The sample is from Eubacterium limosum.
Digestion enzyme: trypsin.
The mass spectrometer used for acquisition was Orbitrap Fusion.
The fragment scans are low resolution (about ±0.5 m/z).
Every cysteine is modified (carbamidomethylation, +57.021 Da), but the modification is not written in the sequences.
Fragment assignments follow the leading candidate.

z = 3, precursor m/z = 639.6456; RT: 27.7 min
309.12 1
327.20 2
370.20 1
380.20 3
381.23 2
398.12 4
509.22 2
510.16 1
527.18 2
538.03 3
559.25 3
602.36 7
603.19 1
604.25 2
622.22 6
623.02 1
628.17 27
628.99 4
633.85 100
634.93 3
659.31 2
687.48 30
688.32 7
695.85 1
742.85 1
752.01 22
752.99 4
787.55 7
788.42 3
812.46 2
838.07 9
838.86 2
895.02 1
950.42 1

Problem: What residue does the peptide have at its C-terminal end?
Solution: K = lysine.

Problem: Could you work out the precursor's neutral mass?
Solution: The calculation (m/z − 1.00728) × 3 returns 1915.915 Da.

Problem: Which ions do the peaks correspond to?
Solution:
b4-NH3 398.12
y9^2+ 538.03
y15^3+ 559.25
y10^2+ 602.36
y5 604.25
prec-H2O^3+ 633.85
y12^2+ 687.48
y13^2+ 752.01
y14^2+ 787.55
y15^2+ 838.07

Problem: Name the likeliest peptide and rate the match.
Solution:
1. QNTAEGIENEINKAEEK (0.99)